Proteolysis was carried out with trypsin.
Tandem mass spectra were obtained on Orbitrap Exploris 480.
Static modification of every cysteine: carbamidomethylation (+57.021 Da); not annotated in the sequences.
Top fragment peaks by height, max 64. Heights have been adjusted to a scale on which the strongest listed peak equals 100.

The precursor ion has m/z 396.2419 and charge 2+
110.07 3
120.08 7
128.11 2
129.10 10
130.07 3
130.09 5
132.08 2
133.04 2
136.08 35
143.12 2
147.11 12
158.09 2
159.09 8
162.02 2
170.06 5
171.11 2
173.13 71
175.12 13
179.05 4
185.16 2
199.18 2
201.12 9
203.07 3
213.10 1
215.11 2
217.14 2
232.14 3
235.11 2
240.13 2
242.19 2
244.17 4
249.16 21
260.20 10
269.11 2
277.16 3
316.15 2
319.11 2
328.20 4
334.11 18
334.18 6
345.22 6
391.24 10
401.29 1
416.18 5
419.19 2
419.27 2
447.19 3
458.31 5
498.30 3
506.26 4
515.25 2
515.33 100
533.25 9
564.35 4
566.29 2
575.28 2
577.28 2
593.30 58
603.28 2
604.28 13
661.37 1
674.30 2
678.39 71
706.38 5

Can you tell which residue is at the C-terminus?
R (arginine).

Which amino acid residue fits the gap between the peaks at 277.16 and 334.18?
The observed gap, 57.02, agrees with the residue mass of glycine (G), 57.02.

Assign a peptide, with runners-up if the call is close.
IYGLIGR
Confidence in the match: 0.90
Alternative assignments: IYGLLGR, 0.10
I/L variants: identical fragment masses.

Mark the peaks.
{"imm(Y)": 136.08, "int. GL-28": 143.12, "y(1)-17": 158.09, "int. GL": 171.11, "y(1)": 175.12, "y(2)-17": 215.11, "y(2)": 232.14, "a(2)": 249.16, "b(2)": 277.16, "y(3)-17": 328.20, "b(3)": 334.18, "y(3)": 345.22, "y(4)": 458.31, "y(5)-17": 498.30, "y(5)": 515.33, "y(6)-17": 661.37, "y(6)": 678.39}

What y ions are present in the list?
y1, y2, y3, y4, y5 and y6.

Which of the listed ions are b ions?
b2 and b3.

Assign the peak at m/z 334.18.
m/z 334.18 = b(3); the first 3 residues (IYG), charge 1+.

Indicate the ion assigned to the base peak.
m/z 515.33 is y(5): the last 5 residues (GLIGR), charge 1+.